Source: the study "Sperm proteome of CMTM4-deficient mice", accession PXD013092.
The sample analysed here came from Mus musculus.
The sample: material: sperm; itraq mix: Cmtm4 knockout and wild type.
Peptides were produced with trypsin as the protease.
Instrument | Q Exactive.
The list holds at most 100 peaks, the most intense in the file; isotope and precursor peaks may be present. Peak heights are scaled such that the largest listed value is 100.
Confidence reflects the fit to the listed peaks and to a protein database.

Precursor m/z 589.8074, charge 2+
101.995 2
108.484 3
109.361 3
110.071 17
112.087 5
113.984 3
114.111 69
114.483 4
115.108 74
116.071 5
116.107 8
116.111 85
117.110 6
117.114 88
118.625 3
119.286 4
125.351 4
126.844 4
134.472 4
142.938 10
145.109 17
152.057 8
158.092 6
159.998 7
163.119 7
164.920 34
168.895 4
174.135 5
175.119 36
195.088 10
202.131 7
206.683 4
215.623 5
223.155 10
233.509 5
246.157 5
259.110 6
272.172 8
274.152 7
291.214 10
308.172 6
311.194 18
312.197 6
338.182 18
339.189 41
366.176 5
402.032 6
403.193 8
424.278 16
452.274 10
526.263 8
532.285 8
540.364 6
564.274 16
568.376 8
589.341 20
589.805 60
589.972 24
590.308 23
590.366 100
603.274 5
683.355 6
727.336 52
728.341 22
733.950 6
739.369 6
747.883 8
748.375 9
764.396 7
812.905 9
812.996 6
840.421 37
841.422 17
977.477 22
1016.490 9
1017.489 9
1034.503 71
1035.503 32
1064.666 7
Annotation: {"175.119": "y1+", "564.274": "y5+", "727.336": "y6+", "840.421": "y7+", "977.477": "y8+", "202.131": "b1+", "339.189": "b2+", "452.274": "b3+", "308.172": "b4++", "158.092": "y1-NH3+", "174.135": "a1+", "311.194": "a2+", "424.278": "a3+", "589.805": "p++", "110.071": "Imm-H", "112.087": "Imm-R-NH3", "145.109": "cleaved tag", "114.111": "reporter", "115.108": "reporter", "116.107": "reporter", "116.111": "reporter", "117.110": "reporter", "117.114": "reporter", "312.197": "a2+ isotope", "590.308": "p++ isotope", "728.341": "y6+ isotope", "841.422": "y7+ isotope"}
Peptide candidates:
1. [iTRAQ4plex]-GHIYNSTSR	95%
Elemental formula: C47[13C]3H79N16[15N]O16
Error: +3.5 ppm
Share of listed intensity explained: 57%
Cleavages seen: 5 of 8
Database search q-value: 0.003
Taxon: Mus musculus
Precursor neutral mass: 1177.600 Da
Stretches of unproven order: N5-S8